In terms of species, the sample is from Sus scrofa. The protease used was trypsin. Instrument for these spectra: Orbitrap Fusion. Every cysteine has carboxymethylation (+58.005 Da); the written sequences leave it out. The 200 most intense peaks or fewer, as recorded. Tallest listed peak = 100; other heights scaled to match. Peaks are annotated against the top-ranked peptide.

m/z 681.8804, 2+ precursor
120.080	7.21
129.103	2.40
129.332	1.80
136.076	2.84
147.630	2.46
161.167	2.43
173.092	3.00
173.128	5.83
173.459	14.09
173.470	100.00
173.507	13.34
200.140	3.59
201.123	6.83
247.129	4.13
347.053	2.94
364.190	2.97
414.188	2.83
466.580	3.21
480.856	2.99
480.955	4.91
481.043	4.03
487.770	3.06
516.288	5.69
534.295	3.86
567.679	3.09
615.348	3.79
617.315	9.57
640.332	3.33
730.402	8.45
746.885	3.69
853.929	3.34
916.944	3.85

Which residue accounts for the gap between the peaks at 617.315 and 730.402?
With a residue mass of 113.084, leucine or isoleucine (L/I) matches the gap of 113.087.

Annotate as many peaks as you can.
136.08 = imm Y, 173.13 = a2, 201.12 = b2, 247.13 = y2, 364.19 = b3, 516.29 = b5-H2O, 534.30 = b5, 615.35 = b6-H2O, 617.32 = y6, 730.40 = y7

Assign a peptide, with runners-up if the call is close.
TVYVAVLPTTADL
Probability correct: 0.99

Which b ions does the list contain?
b2, b3 and b5.

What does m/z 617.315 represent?
Ion: y6. m/z: 617.315. Corresponds to the last 6 residues (PTTADL), charge 1+.